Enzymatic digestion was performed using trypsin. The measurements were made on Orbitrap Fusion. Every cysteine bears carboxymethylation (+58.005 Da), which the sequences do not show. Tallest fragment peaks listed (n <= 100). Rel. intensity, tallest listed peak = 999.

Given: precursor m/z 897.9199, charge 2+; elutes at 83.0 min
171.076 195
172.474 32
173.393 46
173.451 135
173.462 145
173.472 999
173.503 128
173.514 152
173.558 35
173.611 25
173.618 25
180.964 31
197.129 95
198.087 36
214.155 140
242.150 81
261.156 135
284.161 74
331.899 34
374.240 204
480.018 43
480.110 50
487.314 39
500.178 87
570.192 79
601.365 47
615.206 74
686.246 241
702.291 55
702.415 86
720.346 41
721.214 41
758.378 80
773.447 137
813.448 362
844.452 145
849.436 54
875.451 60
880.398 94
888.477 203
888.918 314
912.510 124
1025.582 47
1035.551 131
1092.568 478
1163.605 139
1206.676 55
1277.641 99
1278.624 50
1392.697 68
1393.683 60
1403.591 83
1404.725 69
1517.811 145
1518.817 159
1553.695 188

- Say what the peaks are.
  214.155 a(2), 242.150 b(2), 261.156 y(2), 374.240 y(3), 500.178 b(4)-H2O, 601.365 y(5), 615.206 b(5)-NH3, 686.246 b(6)-NH3, 702.415 y(6), 773.447 y(7), 888.477 y(8), 888.918 p-H2O^2, 1035.551 y(9), 1092.568 y(10), 1163.605 y(11), 1277.641 y(12), 1403.591 b(13)-H2O, 1553.695 y(14)

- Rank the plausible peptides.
  QLCDNAGFDATNILNK, near certain, 99%

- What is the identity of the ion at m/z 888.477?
  That's y(8) at m/z 888.477, in other words the last 8 residues (DATNILNK), charge 1+.